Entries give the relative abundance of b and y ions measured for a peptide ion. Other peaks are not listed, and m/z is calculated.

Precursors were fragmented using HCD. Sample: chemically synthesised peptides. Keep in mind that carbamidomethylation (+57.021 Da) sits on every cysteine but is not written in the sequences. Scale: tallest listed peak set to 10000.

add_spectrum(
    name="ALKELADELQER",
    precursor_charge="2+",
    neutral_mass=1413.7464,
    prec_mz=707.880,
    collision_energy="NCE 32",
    mz=[175.119,185.128,304.162,313.223,432.220,442.266,545.304,555.350,615.820,626.387,672.362,674.347,741.414,789.374,860.411,973.495,983.541,1102.537,1230.632],
    intensity=[1899,900,700,800,700,5000,1500,1600,8501,600,1100,3301,200,4399,9199,9502,200,10000,1899],
    annotation=["y1","b2","y2","b3","y3","b4","y4","b5","y10++","b6","y11++","y5","b7","y6","y7","y8","b9","y9","y10"]
)

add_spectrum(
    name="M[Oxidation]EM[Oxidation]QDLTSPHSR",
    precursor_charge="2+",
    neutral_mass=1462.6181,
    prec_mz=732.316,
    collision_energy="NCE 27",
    mz=[262.151,277.085,424.121,496.263,583.295,594.277,667.206,684.342,780.290,797.426,912.453,968.370,1040.512,1187.547],
    intensity=[1500,2800,1200,10000,6299,2200,1500,5098,1400,4299,3701,1100,3101,1200],
    annotation=["y2","b2","b3","y4","y5","y10++","b5","y6","b6","y7","y8","b8","y9","y10"]
)

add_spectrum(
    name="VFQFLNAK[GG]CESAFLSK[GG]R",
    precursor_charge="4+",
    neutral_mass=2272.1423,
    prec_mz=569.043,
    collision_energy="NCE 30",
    mz=[175.119,247.144,252.648,309.190,375.203,382.724,417.257,461.759,485.245,504.289,522.271,526.280,606.296,617.373,635.355,676.327,725.365,727.364,749.398,762.883,764.441,819.904,835.478,876.446,922.510,949.981,1051.553,1211.584],
    intensity=[900,2300,400,1000,2600,1100,1200,100,200,10000,1000,100,500,6499,500,200,100,900,200,800,3401,900,1100,500,1100,600,400,500],
    annotation=["y1","b2","y3++","y4++","b3","y5++","y2","y7++","y10+++","y3","b4","y8++","y9++","y4","b5","b10++","y16+++","y10++","b6","y11++","y5","y12++","y6","y13++","y7","y14++","y8","y9"]
)